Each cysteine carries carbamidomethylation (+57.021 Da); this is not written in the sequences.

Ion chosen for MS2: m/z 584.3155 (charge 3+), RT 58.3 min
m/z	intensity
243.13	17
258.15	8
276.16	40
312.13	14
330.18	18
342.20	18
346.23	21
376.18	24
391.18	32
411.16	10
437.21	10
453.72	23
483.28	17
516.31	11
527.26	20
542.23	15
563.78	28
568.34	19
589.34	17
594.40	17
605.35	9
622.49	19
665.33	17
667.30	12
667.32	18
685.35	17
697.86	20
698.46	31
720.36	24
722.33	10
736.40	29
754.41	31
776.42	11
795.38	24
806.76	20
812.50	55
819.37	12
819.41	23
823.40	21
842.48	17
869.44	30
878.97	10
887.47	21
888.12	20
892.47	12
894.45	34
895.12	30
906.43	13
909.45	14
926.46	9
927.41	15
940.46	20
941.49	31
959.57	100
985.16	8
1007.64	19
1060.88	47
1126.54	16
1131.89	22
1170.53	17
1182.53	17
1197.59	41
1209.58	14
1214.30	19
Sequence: LVVLEAWADHLIDEK [99%]
Elemental formula: C81H127N19O24
Theoretical neutral mass: 1749.9301 Da
Explained intensity: 24%
Backbone bonds with an ion: 8 of 14
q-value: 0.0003
Order taken from the database: L1-V3, L4-E5, H10-I12, E14-K15
Identified fragments: 258.15 y2-H2O, 276.16 y2, 342.20 int. VLE, 391.18 y3, 437.21 int. ADHL, 563.78 y9++, 720.36 y12++, 736.40 y6-H2O, 754.41 y6, 869.44 y7, 940.46 y8, 1126.54 y9, 1197.59 y10

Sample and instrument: Sampled organism(s): Arabidopsis thaliana. Sample details: extract: IgG bead affinity purification, in-gel tryptic digest. Proteins were subjected to digestion with trypsin. MS/MS acquired on maXis.